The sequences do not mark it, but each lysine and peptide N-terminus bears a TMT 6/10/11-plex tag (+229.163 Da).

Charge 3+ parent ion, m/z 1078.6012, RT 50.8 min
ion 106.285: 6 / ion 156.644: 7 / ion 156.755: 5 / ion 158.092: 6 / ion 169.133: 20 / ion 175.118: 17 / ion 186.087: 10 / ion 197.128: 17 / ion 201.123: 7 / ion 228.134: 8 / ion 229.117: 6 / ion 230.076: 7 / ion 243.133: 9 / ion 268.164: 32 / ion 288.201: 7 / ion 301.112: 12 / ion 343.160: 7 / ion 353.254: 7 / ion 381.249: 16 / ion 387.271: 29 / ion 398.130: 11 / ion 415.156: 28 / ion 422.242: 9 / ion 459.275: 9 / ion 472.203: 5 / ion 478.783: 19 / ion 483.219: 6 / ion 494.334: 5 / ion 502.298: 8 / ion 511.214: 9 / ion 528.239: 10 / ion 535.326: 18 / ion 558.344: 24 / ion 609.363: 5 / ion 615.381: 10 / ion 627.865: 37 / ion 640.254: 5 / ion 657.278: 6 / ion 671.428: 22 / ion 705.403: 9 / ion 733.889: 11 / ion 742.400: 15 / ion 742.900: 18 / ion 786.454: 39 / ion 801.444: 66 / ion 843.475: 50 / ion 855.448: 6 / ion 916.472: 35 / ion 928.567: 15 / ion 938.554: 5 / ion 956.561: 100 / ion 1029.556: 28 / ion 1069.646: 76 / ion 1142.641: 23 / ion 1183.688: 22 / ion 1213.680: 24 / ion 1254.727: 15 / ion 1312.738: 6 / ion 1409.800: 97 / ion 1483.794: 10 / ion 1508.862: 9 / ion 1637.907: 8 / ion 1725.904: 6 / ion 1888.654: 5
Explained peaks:
| m/z | ion |
|---|---|
| 158.092 | y1-NH3 |
| 169.133 | internal VP-CO |
| 175.118 | y1 |
| 186.087 | internal NA |
| 197.128 | internal VP |
| 201.123 | internal LD-CO |
| 228.134 | internal QV |
| 229.117 | internal LD |
| 230.076 | internal ND |
| 243.133 | internal IE |
| 268.164 | internal PVA |
| 288.201 | y2 |
| 301.112 | internal AND |
| 343.160 | internal NDI |
| 381.249 | internal PVAL |
| 387.271 | y3 |
| 415.156 | internal NAND |
| 459.275 | b2 |
| 472.203 | internal NDIE |
| 494.334 | internal PVALI |
| 502.298 | y4 |
| 558.344 | b3 |
| 609.363 | internal PVALID |
| 615.381 | y5 |
| 671.428 | b4 |
| 705.403 | y13^2 |
| 786.454 | b5 |
| 801.444 | y7 |
| 843.475 | b6 |
| 916.472 | y8 |
| 928.567 | a7 |
| 938.554 | b7-H2O |
| 956.561 | b7 |
| 1029.556 | y9 |
| 1069.646 | b8 |
| 1142.641 | y10 |
| 1183.688 | b9 |
| 1213.680 | y11 |
| 1254.727 | b10 |
| 1312.738 | y12 |
| 1409.800 | y13 |
| 1483.794 | b12 |
| 1508.862 | y14 |
| 1637.907 | y15 |
| 1725.904 | b14 |
Matches: {"TQVLDGLINANDIEVPVALIDGEIDVLR": "99%"}
Calculated monoisotopic mass: 3232.7758 Da | Mass error: +1.9 ppm | Matched intensity: 82% | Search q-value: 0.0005 | Precursor neutral mass: 3232.782 Da | Order not fixed by the main ion series: T1-Q2, N11-D12, G22-E23

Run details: A single TMT-labelled proteomics run of an Erwinia sample, apparently testing acquisition settings (Top10 HCD, isolation width 2, stepped collision energy 45, 60 min gradient). The proteins had been digested by trypsin. The data were collected using HCD fragmentation.